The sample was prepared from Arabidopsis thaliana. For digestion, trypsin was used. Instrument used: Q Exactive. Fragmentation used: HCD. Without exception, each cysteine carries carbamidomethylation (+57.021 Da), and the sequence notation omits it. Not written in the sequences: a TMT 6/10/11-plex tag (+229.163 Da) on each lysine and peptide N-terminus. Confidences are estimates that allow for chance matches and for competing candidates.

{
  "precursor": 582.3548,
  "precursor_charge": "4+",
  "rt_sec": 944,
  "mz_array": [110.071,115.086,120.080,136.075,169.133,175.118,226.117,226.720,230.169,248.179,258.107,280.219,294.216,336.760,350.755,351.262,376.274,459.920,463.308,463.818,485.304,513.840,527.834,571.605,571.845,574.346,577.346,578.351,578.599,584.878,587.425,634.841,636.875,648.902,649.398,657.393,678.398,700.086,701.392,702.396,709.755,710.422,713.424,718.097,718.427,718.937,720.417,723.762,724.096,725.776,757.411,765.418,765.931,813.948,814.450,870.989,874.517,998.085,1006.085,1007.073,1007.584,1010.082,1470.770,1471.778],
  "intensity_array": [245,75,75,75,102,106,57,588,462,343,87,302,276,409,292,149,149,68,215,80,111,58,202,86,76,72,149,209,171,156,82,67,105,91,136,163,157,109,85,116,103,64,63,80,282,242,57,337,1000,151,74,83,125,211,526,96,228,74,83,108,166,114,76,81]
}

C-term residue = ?
K, lysine.

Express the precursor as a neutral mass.
Subtract 1.00728 from the m/z and multiply the result by 4: 2325.390 Da.

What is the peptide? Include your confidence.
KLPQEIERPVTNSK
Probability correct: 99%
Next best: none in contention

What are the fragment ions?
whole tag: 230.169
b1 2+: 294.216
b2 2+: 350.755
b2 2+ M+1: 351.262
y1: 376.274
y2: 463.308
b5 2+: 527.834
y3: 577.346
b1: 587.425
y9 2+: 636.875
b7 2+: 648.902
b7 2+ M+1: 649.398
y4: 678.398
y10 2+: 701.392
b8-NH3 2+: 718.427
b8-NH3 2+ M+1: 718.937
y11 2+: 765.418
y11 2+ M+1: 765.931
y12 2+: 813.948
y6: 874.517

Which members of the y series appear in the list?
y1, y2, y3, y4, y6, y9, y10, y11 and y12.

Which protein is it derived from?
Phragmoplastin DRP1E (DRP1E, Q9FNX5), residues 500 to 513 (shared; other genes: 2).